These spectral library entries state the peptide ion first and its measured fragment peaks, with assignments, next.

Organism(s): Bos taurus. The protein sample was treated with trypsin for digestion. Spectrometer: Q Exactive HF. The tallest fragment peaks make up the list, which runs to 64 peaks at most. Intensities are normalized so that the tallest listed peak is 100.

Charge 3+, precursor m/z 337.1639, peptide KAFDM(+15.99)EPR
70.066 8 imm. P
72.081 16
74.060 5
84.045 12 imm. E-H2O
84.081 56 imm. K-NH3
86.097 100
87.056 4
88.040 4 imm. D
101.108 3 a(1)
102.055 14 imm. E
110.072 6
112.087 3 imm. R-NH3
120.081 12 imm. F
129.102 22
130.087 7
136.076 6
136.590 5 y(2)^2+
147.113 13
157.061 8
157.133 32
173.128 2
175.072 6
175.119 19 y(1)
183.113 5 b(2)-NH3
185.128 18
186.124 3
191.118 7
197.129 3
200.140 3 b(2)
203.066 7
204.134 16
212.964 3
242.630 4
255.145 2 y(2)-NH3
256.165 2
258.108 5
260.197 4
263.070 3
264.627 3
272.171 47 y(2)
291.138 4
298.149 9
303.202 20
304.152 17
305.828 3
310.156 14
315.152 3
315.831 2 precursor-CH4SO^3+
327.656 3
329.147 3
329.185 3
347.207 3 b(3)
364.671 4
373.676 3
383.205 9 y(3)-H2O
400.190 3
401.212 4 y(3)
409.196 5
418.231 6
462.233 13 b(4)
470.297 5
489.266 30
545.271 2 b(5)-CH4SO
560.303 36
P(correct): 99%